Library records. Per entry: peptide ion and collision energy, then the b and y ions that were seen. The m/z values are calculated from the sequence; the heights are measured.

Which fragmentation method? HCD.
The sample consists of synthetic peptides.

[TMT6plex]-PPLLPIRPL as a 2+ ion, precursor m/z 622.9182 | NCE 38
229.155 = 460 [y2]
327.223 = 70 [b1]
385.256 = 60 [y3]
498.340 = 10 [y4]
508.845 = 999 [b7++]
537.360 = 320 [b3]
557.371 = 50 [b8++]
595.393 = 290 [y5]
650.444 = 879 [b4]
708.477 = 90 [y6]
747.497 = 30 [b5]
821.561 = 40 [y7]
860.581 = 140 [b6]
918.614 = 529 [y8]
1016.682 = 290 [b7]

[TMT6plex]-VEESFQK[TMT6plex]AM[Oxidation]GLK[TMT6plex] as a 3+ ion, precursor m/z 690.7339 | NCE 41
329.239 = 624 [b1]
376.276 = 999 [y1]
458.281 = 549 [b2]
489.360 = 200 [y2]
546.381 = 774 [y3]
587.324 = 524 [b3]
653.874 = 524 [b7++]
674.356 = 400 [b4]
689.393 = 400 [b8++]
821.424 = 325 [b5]
949.483 = 624 [b6]
1694.919 = 250 [b11]

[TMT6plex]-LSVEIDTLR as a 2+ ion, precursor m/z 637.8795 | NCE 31
175.119 = 400 [y1]
288.203 = 40 [y2]
343.254 = 250 [b1]
389.251 = 989 [y3]
430.286 = 90 [b2]
504.278 = 20 [y4]
529.355 = 100 [b3]
617.362 = 230 [y5]
658.397 = 360 [b4]
746.404 = 70 [y6]
771.481 = 130 [b5]
845.473 = 70 [y7]
886.508 = 999 [b6]
932.505 = 420 [y8]
987.556 = 210 [b7]
1100.640 = 140 [b8]

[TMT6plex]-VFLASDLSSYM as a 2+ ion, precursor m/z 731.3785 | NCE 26
150.058 = 80 [y1]
313.122 = 659 [y2]
329.239 = 60 [b1]
400.154 = 80 [y3]
487.186 = 70 [y4]
589.391 = 140 [b3]
660.428 = 310 [b4]
747.460 = 90 [b5]
862.487 = 999 [b6]
975.571 = 300 [b7]
1062.603 = 280 [b8]
1149.635 = 290 [b9]

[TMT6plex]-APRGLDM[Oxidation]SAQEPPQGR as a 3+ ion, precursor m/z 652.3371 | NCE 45
175.119 = 190 [y1]
229.130 = 20 [y4++]
232.140 = 70 [y2]
277.656 = 40 [y5++]
277.684 = 80 [b3++]
301.207 = 210 [b1]
306.195 = 40 [b4++]
360.199 = 40 [y3]
362.737 = 30 [b5++]
420.250 = 500 [b6++]
457.252 = 200 [y4]
493.768 = 20 [b7++]
554.305 = 999 [y5]
572.803 = 30 [b9++]
611.383 = 20 [b4]
636.832 = 40 [b10++]
683.347 = 90 [y6]
701.353 = 20 [b11++]
724.467 = 10 [b5]
811.406 = 50 [y7]
839.494 = 70 [b6]
882.443 = 150 [y8]
969.475 = 100 [y9]